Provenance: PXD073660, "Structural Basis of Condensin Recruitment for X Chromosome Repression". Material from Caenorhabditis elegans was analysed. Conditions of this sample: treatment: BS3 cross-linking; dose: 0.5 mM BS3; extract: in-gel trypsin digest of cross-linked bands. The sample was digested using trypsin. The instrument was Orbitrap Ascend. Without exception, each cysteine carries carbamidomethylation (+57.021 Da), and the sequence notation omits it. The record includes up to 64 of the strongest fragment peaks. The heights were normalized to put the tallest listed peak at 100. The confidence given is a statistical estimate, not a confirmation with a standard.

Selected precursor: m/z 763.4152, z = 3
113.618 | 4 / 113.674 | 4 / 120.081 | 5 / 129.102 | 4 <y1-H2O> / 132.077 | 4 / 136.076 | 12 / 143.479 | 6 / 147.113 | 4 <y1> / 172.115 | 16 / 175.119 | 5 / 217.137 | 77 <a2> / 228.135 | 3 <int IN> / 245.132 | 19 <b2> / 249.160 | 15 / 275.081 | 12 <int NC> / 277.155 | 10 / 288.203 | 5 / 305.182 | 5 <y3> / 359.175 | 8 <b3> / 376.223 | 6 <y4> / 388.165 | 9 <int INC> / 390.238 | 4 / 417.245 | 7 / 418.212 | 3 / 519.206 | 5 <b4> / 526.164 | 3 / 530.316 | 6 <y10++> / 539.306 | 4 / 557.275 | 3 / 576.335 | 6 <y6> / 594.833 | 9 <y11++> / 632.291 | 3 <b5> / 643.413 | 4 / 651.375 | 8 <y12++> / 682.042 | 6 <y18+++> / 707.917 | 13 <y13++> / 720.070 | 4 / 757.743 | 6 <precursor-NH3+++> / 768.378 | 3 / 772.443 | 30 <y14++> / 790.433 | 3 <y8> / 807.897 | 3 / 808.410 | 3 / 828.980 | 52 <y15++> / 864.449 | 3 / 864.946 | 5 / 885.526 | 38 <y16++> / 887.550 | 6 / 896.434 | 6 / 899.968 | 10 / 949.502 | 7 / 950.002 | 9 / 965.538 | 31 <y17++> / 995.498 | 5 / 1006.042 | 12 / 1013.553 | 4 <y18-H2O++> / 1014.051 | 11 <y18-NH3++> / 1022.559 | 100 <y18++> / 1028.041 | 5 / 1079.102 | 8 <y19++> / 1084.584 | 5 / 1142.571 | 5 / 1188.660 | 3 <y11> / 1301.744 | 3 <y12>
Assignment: MINCLLELLELRVDTVAGTK
Chance of being right: 0.99
Mods: only the fixed ones
Molecular formula: C99H174N26O31S2
Theoretical neutral mass: 2287.2280 Da
Precursor error: -1.8 ppm
Bond coverage: 15 of 19
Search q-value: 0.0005
Protein: Condensin complex subunit 1 (dpy-28, Q9U2M1)
Location: 208-227
Species: Caenorhabditis elegans
Precursor neutral mass: 2287.224 Da
Order not shown by the fragments: L11-R12, V13-D14, T15-V16, G18-T19